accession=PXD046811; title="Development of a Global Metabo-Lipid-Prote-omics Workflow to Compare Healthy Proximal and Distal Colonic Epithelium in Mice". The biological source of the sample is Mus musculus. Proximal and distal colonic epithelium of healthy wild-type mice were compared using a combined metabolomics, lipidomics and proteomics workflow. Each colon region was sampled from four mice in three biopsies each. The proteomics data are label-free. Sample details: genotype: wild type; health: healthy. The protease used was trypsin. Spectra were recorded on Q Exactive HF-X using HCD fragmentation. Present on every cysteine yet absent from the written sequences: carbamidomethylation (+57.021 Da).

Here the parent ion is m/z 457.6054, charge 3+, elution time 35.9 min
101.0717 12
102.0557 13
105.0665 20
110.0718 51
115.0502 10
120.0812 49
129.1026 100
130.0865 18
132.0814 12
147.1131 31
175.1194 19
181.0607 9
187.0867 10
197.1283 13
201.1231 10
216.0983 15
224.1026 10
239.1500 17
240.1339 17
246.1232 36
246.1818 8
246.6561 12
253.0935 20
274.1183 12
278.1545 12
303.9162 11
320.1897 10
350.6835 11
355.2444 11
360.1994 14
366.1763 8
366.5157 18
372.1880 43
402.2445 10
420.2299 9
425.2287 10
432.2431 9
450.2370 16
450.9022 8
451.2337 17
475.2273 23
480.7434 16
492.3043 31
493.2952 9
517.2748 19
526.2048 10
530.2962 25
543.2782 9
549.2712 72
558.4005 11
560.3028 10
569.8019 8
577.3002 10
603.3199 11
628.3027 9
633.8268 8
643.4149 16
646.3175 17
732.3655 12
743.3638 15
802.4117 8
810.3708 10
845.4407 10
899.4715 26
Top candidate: KKQIEALQGEVK
Estimated confidence: very likely
PTMs: none
Calculated mass: 1369.7929 Da
Mass error: +1.1 ppm
Explained intensity: 18%
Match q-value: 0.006
Protein match: Early endosome antigen 1 (Eea1, Q8BL66)
Observed mass: 1369.794 Da
Residues whose order the peaks leave open: Q3-L7, G9-E10
Ions assigned: immonium Q (101.0717), immonium E (102.0557), b2^2 (129.1026), y1-NH3 (130.0865), y1 (147.1131), y2 (246.1818), y4 (432.2431), y5-NH3 (543.2782), y5 (560.3028)
Likely also present: SWHDIEKDNAR [z=3] - y1 (175.1194), b2 (274.1183), y3 (360.1994), y4 (475.2273), b4 (526.2048), y5 (603.3199), y6 (732.3655)